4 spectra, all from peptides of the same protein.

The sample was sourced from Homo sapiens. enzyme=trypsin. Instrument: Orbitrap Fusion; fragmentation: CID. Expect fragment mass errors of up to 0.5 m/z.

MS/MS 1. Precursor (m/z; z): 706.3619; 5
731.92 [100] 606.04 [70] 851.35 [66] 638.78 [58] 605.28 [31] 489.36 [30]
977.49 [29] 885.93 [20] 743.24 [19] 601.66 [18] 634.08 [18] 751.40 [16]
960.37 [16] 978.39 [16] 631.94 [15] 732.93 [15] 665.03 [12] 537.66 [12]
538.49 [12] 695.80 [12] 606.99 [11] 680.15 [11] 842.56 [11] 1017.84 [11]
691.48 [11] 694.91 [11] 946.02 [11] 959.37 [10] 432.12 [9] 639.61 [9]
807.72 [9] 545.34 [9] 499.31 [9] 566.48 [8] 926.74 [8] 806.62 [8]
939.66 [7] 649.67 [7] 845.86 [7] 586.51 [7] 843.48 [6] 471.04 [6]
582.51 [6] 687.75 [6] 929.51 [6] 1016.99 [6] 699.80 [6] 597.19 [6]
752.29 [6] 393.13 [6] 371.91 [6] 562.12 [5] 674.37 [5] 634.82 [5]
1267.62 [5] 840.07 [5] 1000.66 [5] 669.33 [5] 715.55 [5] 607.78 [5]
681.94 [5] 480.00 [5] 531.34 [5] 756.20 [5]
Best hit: (tmt)-YPDHMK(tmt)QHDFFK(tmt)SAMPEGYVQER - 99%
Assignments: 432.12 y3, 531.34 y4, 751.40 y6, 977.49 y8, 489.36 y8^2+, 634.08 y11^2+, 1016.99 y15^2+, 393.13 b1, 605.28 b3, 371.91 b4^2+, 680.15 b7^2+, 807.72 b14^3+, 851.35 b15^3+, 926.74 b17^3+, 960.37 y8-NH3, 885.93 y13^2+ or y18^3+, 959.37 y14^2+ or y8-H2O, 752.29 y6 iso1, 978.39 y8 iso1

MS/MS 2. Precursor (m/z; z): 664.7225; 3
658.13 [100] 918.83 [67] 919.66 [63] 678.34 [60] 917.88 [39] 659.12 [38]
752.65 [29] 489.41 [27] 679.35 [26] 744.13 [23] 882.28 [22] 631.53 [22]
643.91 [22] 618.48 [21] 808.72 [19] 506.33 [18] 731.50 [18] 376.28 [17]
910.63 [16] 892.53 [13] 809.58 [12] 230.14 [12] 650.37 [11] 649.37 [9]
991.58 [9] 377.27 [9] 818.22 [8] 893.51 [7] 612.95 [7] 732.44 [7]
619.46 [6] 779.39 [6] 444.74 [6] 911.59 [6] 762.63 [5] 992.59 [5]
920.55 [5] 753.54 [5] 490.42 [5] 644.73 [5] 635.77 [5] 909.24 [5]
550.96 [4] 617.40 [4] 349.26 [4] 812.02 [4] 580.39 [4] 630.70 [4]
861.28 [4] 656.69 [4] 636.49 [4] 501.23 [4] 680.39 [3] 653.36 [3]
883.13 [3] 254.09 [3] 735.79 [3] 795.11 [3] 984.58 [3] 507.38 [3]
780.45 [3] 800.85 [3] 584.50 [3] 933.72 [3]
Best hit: (tmt)-FEGDTLVNRIELK(tmt) - 99%
Assignments: 376.28 y1, 489.41 y2, 618.48 y3, 731.50 y4, 550.96 y7^2+, 658.13 y9^2+, 744.13 y11^2+, 808.72 y12^2+, 506.33 b2, 678.34 b4, 779.39 b5, 892.53 b6, 991.58 b7, 631.53 b9^2+, 752.65 b11^2+, 349.26 a1, 650.37 a4, 490.42 y2 iso1, 507.38 b2 iso1, 619.46 y3 iso1, 679.35 b4 iso1, 732.44 y4 iso1, 780.45 b5 iso1, 893.51 b6 iso1, 992.59 b7 iso1

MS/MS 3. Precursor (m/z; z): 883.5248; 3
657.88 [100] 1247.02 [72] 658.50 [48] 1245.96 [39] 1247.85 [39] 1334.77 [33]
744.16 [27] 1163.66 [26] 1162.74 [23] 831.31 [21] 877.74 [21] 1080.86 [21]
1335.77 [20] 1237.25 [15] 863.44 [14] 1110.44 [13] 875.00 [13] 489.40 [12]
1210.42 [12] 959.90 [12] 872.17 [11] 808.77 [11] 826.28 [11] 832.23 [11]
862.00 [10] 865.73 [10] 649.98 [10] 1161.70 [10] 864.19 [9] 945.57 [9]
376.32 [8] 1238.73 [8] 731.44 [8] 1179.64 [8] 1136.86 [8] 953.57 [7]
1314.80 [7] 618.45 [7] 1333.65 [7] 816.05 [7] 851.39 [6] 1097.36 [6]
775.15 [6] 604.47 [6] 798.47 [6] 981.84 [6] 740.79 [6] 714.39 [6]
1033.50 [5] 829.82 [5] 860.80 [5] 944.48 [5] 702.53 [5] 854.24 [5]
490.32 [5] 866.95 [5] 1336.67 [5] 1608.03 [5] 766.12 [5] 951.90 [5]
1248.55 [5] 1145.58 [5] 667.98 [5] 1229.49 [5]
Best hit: (tmt)-AEVK(tmt)FEGDTLVNRIELK(tmt) - 99%
Assignments: 376.32 y1, 489.40 y2, 618.45 y3, 731.44 y4, 1314.80 y9, 657.88 y9^2+, 744.16 y11^2+, 808.77 y12^2+, 1110.44 y15^2+, 1033.50 b5, 1162.74 b6, 1334.77 b8, 667.98 b8^2+, 775.15 b10^2+, 959.90 b13^2+, 1080.86 b15^2+, 766.12 b10-H2O^2+, 877.74 precursor-H2O^3+, 490.32 y2 iso1, 1335.77 b8 iso1

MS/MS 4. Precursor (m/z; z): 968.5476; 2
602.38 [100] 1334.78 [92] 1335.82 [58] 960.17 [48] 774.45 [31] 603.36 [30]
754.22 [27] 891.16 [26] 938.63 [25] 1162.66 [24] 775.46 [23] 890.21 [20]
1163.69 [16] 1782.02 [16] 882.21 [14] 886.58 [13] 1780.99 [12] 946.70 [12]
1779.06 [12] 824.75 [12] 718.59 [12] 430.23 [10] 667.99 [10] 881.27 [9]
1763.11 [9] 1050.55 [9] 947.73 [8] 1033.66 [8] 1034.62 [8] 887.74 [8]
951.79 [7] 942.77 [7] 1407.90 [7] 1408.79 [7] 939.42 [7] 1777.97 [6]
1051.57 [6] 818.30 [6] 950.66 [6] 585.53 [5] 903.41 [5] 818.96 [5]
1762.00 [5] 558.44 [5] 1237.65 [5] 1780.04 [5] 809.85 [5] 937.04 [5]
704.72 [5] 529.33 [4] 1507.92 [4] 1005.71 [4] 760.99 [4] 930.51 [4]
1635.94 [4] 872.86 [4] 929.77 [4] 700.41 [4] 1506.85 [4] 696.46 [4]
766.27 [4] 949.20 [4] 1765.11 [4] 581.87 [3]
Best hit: (tmt)-AEVK(tmt)FEGDTLVNR - 99%
Assignments: 602.38 y5, 774.45 y7, 903.41 y8, 1050.55 y9, 1506.85 y11, 754.22 y11^2+, 1635.94 y12, 430.23 b2, 529.33 b3, 886.58 b4, 1033.66 b5, 1162.66 b6, 581.87 b6^2+, 1334.78 b8, 667.99 b8^2+, 718.59 b9^2+, 824.75 b11^2+, 1762.00 b12, 700.41 y6-NH3, 1005.71 a5, 603.36 y5 iso1, 887.74 b4 iso1, 1051.57 y9 iso1, 1163.69 b6 iso1, 1335.82 b8 iso1, 1507.92 y11 iso1

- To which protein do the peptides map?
  Green fluorescent protein (GFP, P42212, Aequorea victoria).

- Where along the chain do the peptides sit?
  YPDHMKQHDFFKSAMPEGYVQER (74-96), AEVKFEGDTLVNR (110-122), AEVKFEGDTLVNRIELK (110-126), FEGDTLVNRIELK (114-126).

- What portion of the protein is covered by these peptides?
  Sequence coverage is 17% (40 of 238 residues).